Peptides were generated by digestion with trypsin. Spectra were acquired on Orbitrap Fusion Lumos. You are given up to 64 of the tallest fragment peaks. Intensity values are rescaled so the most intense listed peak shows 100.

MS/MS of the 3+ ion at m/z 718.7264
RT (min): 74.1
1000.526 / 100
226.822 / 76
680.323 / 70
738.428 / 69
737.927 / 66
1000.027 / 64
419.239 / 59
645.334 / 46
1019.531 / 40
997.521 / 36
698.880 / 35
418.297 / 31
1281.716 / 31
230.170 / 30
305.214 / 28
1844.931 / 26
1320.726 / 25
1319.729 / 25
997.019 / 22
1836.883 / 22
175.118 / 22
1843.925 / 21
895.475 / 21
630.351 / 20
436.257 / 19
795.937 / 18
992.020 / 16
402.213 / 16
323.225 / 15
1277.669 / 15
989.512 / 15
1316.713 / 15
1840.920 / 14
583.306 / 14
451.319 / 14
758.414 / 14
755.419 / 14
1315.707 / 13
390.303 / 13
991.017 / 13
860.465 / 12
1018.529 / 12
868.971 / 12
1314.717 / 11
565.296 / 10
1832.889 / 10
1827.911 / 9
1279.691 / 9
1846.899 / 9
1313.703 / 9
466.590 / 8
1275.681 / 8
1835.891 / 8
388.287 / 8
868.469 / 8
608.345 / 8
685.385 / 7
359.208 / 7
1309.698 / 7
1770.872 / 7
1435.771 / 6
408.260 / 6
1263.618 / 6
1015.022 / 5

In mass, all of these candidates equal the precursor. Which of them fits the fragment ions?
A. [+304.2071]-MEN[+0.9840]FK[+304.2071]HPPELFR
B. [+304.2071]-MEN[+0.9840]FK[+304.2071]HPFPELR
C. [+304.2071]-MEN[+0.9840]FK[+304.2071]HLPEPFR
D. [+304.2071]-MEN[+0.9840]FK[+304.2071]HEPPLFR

C
Matches (b and y ions) = 11 for A, 9 for B, 13 for C and 10 for D.

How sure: 0.99
Labelled peaks: 175.118 = y1+ | 305.214 = whole tag | 402.213 = y3-NH3+ | 408.260 = a1+ | 419.239 = y3+ | 436.257 = b1+ | 565.296 = b2+ | 630.351 = b5++ | 645.334 = y5+ | 680.323 = b3+ | 698.880 = b6++ | 737.927 = y9++ | 738.428 = y9++ isotope | 755.419 = b7++ | 758.414 = y6+ | 868.469 = b9++ | 868.971 = b9++ isotope | 895.475 = y7+